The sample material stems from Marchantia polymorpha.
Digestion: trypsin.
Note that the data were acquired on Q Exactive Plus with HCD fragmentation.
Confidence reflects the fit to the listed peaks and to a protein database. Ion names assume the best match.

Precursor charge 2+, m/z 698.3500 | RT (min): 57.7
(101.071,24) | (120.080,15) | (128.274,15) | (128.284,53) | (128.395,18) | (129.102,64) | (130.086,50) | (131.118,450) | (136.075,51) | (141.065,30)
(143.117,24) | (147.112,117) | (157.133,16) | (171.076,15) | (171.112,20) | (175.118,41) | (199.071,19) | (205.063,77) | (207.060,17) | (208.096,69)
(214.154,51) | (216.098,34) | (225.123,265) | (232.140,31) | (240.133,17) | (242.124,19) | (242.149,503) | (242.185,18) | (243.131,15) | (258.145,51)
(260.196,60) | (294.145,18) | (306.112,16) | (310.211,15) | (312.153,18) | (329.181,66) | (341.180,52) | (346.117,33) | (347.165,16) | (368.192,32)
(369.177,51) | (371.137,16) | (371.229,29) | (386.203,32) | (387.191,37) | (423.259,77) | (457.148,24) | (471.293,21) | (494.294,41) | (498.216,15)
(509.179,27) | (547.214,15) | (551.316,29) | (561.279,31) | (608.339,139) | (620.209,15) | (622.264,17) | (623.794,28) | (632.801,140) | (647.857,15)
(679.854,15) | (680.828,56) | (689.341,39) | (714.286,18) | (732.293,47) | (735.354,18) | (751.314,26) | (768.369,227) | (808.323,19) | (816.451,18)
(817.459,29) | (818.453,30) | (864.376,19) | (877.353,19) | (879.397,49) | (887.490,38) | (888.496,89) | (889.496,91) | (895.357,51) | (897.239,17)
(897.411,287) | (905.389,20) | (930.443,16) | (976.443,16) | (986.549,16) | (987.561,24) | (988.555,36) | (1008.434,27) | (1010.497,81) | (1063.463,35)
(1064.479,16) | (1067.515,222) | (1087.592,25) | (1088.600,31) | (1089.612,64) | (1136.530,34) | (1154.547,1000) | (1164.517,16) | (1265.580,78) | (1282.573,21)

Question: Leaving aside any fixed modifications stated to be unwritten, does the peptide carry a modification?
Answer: Yes, the peptide has carbamidomethylation on C7.

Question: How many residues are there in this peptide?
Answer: Length: 13 residues.

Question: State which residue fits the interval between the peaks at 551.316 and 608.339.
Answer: That is a gap of 57.023, so it matches glycine (G) (residue mass 57.021).

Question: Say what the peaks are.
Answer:
y(11): 1154.547
b(2): 242.149
y(8): 897.411
b(2)-17: 225.123
y(7): 768.369
y(10): 1067.515
y(12)-18^2: 632.801
y(6): 608.339
y(1): 147.112
y(9): 1010.497
y(12)-17: 1265.580
y(3): 423.259
b(3): 329.181
y(1)-18: 129.102
y(2): 260.196
internal-SGL: 258.145
immonium Y: 136.075
a(2): 214.154
b(4)-17: 369.177
y(1)-17: 130.086
y(8)-18: 879.397
y(4): 494.294
p-18^2: 689.341
internal-QS: 216.098
y(11)-18: 1136.530
internal-C(+57.02)GGA: 346.117
b(4): 386.203
b(4)-18: 368.192
y(5): 551.316
internal-GL-28: 143.117
immonium Q: 101.071
internal-GL: 171.112
y(2)-18: 242.185
b(3)-17: 312.153
internal-SGL-18: 240.133
internal-LE: 243.131

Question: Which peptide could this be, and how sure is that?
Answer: LQSGLEC(+57.02)GGAYLK
Assignment confidence: high

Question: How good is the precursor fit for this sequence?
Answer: The mass error is -0.7 ppm, as the calculated m/z is 698.3505.

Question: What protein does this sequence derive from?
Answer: Calnexin (AXG93_1838s1180, A0A176WEY4), residues 116 to 128 (not unique: other genes encoding it, 1).